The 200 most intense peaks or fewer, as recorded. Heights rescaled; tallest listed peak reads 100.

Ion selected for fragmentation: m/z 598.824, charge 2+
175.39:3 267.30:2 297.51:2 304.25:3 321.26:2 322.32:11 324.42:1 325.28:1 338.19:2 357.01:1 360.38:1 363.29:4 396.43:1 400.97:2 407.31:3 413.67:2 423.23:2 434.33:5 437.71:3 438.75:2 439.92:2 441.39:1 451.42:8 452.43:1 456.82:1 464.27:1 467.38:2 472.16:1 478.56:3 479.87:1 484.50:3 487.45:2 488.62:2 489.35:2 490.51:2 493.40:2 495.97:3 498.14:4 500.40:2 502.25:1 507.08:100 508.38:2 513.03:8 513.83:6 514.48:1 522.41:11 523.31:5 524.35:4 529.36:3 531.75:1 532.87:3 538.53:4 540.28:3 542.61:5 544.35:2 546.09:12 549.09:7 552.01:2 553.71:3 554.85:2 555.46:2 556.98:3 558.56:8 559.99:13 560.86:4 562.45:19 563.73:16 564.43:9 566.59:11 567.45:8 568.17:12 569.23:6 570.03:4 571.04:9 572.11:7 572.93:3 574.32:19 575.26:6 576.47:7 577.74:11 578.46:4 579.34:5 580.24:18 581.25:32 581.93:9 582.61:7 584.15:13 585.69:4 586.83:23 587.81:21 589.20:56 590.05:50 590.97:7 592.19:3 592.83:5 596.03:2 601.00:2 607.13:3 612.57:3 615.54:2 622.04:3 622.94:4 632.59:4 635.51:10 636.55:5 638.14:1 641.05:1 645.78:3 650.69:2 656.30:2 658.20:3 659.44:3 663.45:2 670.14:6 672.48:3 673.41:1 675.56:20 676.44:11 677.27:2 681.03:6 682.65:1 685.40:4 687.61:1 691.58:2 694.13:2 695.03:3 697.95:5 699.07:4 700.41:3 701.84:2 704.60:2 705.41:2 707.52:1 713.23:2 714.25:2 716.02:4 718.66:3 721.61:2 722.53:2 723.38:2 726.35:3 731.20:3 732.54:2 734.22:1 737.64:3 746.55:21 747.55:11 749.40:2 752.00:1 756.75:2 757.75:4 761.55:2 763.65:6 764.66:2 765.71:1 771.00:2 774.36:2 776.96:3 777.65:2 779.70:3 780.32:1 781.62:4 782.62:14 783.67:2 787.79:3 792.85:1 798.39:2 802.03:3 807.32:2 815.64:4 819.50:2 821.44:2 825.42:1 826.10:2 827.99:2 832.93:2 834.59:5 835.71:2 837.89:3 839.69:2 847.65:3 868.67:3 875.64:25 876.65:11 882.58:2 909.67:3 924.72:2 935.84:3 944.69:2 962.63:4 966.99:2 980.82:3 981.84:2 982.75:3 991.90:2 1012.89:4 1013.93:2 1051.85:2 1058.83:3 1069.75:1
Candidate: AIHEALQATSR - 99%
Modifications: none | Backbone bonds with an ion: 8 of 10 | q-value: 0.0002 | Order not shown by the fragments: T9-R11
Marked peaks: 363.29: y3, 434.33: y4, 562.45: y5, 675.56: y6, 746.55: y7, 875.64: y8, 507.08: y9^2, 563.73: y10^2, 322.32: b3, 451.42: b4, 522.41: b5, 635.51: b6, 834.59: b8, 452.43: b4+i, 523.31: b5+i, 636.55: b6+i, 676.44: y6+i, 747.55: y7+i, 835.71: b8+i, 876.65: y8+i

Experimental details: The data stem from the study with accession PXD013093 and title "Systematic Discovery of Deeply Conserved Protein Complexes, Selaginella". Biological source: Selaginella moellendorffii. The sample: run type: fraction series; material: green tissue; extract: native protein extract, size exclusion chromatography; fraction: SEC fraction 12. Enzyme: trypsin. MS/MS acquired on Orbitrap Fusion Lumos. Fragment m/z values are accurate only to about 0.5.